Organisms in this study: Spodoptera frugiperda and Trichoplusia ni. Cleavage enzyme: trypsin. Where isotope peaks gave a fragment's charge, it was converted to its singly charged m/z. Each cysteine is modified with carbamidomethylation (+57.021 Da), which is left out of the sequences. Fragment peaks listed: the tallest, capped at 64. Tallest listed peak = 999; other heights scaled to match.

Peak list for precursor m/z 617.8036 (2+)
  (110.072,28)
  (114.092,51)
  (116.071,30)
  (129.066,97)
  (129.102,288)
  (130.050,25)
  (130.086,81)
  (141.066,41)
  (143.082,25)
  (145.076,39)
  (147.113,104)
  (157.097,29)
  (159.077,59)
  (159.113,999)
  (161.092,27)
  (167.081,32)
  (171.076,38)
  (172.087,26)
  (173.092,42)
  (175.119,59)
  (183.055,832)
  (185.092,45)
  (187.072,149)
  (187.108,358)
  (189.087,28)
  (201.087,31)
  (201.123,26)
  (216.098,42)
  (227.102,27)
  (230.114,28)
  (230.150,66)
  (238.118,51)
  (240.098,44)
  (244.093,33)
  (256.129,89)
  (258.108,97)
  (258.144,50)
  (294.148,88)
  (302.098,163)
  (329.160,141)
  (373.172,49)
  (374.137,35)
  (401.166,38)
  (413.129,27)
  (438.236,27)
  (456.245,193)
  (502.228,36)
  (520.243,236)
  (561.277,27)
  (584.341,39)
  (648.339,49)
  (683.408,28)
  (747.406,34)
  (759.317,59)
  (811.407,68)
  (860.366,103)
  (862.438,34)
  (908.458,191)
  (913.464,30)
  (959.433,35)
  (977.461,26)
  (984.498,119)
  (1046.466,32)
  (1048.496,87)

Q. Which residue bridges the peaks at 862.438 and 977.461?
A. A residue mass of 115.027, that of aspartate (D), matches the observed gap of 115.023.

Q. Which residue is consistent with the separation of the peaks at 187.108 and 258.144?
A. Difference 71.036, in line with alanine (A) (residue mass 71.037).

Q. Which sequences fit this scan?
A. SVADDVKPEM(+15.99)K
Match confidence: very high, 99%

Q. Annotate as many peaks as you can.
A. 159.113 = a2 | 187.108 = b2 | 129.102 = y1-H2O | 520.243 = y4 | 456.245 = y4-CH4SO | 302.098 = internal ADD | 984.498 = y9-CH4SO | 147.113 = y1 | 294.148 = y2 | 1048.496 = y9 | 130.086 = y1-NH3 | 230.150 = a3 | 258.144 = b3 | 648.339 = y5 | 373.172 = b4 | 584.341 = y5-CH4SO | 401.166 = internal VADD | 502.228 = y4-H2O | 374.137 = internal PEM(+15.99) | 862.438 = y7 | 747.406 = y6 | 913.464 = y8-CH4SO | 683.408 = y6-CH4SO | 977.461 = y8